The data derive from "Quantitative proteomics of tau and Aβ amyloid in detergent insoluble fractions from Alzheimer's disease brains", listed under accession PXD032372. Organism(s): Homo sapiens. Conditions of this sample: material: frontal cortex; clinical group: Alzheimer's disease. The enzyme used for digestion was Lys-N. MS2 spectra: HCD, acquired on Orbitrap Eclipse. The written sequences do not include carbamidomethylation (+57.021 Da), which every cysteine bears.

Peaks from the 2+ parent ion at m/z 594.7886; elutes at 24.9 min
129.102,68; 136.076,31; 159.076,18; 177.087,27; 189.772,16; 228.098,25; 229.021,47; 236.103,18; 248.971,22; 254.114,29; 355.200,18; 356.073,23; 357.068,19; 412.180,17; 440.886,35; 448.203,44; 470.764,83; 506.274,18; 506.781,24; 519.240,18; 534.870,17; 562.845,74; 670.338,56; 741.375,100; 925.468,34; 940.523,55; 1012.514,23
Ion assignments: 159.08 = y2-H2O, 177.09 = y2, 355.20 = int(PSVA), 448.20 = y5, 519.24 = y6, 670.34 = b6, 741.38 = b7, 925.47 = b9
Best match: KEEPSVAPSSTG (confidence 90%)
Calculated mass: 1187.5670 Da | Error: -3.7 ppm | Share of listed intensity explained: 33% | Bond coverage: 4 of 11 | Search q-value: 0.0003 | Protein: NADH dehydrogenase [ubiquinone] 1 alpha subcomplex assembly factor 2 (NDUFAF2, Q8N183) | Location: 140-151 | Protein's organism: Homo sapiens | Neutral mass: 1187.563 Da | Order not shown by the fragments: K1-V6, P8-S9, T11-G12